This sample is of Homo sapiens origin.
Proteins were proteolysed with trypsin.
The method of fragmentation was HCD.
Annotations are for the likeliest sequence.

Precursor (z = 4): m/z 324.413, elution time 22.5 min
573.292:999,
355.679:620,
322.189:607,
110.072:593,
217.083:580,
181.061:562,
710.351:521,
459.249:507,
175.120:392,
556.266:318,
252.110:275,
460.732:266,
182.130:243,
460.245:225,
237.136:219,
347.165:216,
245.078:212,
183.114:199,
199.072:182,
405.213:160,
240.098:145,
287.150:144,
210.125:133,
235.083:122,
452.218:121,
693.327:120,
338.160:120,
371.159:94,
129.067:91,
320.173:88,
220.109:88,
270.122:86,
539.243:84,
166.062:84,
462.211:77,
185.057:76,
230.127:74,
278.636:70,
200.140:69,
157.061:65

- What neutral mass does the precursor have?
  1293.623 Da. Working: subtract the proton mass 1.00728 from the m/z, then multiply by 4.

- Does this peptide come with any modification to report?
  Negative.

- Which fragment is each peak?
  175.120  y1 +R
322.189  y2 +F
459.249  y3 +H
230.127  y3^2
573.292  y4 +N
287.150  y4^2
710.351  y5 +H
355.679  y5^2
405.213  y6^2 +V
556.266  y4-17
278.636  y4-17^2
693.327  y5-17
347.165  y5-17^2
460.732  y7-17^2
217.083  int. DE-28
237.136  int. VH
245.078  int. DE
252.110  int. HN
110.072  imm. H

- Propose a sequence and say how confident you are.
  #1 IDEQVHNHFR, very strong

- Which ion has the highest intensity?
  Ion: y4. m/z: 573.292. Corresponds to the last 4 residues (NHFR), charge 1+.